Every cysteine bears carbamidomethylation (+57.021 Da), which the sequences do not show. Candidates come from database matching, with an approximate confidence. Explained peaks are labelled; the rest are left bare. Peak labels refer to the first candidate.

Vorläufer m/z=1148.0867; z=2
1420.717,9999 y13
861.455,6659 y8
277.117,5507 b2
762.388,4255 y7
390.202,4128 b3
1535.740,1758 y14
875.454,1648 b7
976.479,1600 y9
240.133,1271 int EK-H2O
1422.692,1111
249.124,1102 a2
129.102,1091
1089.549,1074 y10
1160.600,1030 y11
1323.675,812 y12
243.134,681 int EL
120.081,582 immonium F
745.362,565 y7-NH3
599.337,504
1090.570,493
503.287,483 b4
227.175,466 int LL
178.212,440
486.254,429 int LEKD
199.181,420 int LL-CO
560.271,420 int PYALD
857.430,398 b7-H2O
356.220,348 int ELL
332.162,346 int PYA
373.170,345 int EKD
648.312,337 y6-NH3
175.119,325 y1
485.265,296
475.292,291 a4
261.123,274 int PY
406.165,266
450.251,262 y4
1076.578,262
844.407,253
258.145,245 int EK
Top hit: FELLEKDPYALDVPNTAFGR (prob. 99%)
Modified residues: none
Theoretical neutral mass: 2294.1583 Da
Mass error: +0.2 ppm
Bond coverage: 13 of 19

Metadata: Proteins were cut into peptides with trypsin. Instrument used: Orbitrap Fusion Lumos.